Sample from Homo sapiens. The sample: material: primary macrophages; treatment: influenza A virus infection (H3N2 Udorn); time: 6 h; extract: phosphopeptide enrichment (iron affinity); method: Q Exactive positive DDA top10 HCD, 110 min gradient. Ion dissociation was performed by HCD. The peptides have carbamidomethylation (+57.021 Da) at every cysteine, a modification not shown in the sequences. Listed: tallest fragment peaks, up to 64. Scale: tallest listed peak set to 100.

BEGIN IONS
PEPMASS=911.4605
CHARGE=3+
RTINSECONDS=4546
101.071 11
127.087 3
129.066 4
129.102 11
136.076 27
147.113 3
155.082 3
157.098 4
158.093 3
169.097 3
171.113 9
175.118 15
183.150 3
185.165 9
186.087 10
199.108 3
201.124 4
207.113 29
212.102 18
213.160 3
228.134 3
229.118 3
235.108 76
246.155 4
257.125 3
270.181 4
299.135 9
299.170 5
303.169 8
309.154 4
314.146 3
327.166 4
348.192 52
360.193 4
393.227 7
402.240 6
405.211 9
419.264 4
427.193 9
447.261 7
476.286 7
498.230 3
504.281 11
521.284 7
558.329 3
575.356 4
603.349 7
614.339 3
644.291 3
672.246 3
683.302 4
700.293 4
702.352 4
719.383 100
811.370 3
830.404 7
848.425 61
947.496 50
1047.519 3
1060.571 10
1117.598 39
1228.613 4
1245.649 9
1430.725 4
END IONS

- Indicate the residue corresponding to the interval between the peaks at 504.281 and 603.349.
  Taking the difference yields 99.068, in agreement with valine (V), residue mass 99.068.

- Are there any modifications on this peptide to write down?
  No modification to report.

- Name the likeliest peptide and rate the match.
  AYLVGVSDPNSQAGQQGLVEPTQFAR (99%)

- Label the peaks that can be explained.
  175.118 y1 +R; 246.155 y2 +A; 393.227 y3 +F; 521.284 y4 +Q; 719.383 y6 +PT; 360.193 y6^2+; 848.425 y7 +E; 947.496 y8 +V; 1060.571 y9 +L; 1117.598 y10 +G; 1245.649 y11 +Q; 1430.725 y13 +GQ; 235.108 b2 +AY; 348.192 b3 +L; 447.261 b4 +V; 504.281 b5 +G; 603.349 b6 +V; 158.093 y1-NH3; 702.352 y6-NH3; 830.404 y7-H2O; 207.113 a2; 419.264 a4; 476.286 a5; 575.356 a6; 129.066 AG internal; 129.102 VG-CO internal; 157.098 VG internal; 171.113 GL internal; 185.165 LV-CO internal; 186.087 GQ internal; 199.108 PT internal; 201.124 VE-CO internal; 212.102 PN internal; 213.160 LV internal; 229.118 VE internal; 257.125 QQ internal; 270.181 LVG internal; 299.135 PNS internal; 299.170 QGL internal; 309.154 PTQ-H2O internal; 314.146 GQQ internal; 327.166 PTQ internal; 427.193 PNSQ internal; 498.230 PNSQA internal; 101.071 immonium Q; 136.076 immonium Y

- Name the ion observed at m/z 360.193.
  Assignment for m/z 360.193: y6^2+, i.e. the last 6 residues (PTQFAR), charge 2+.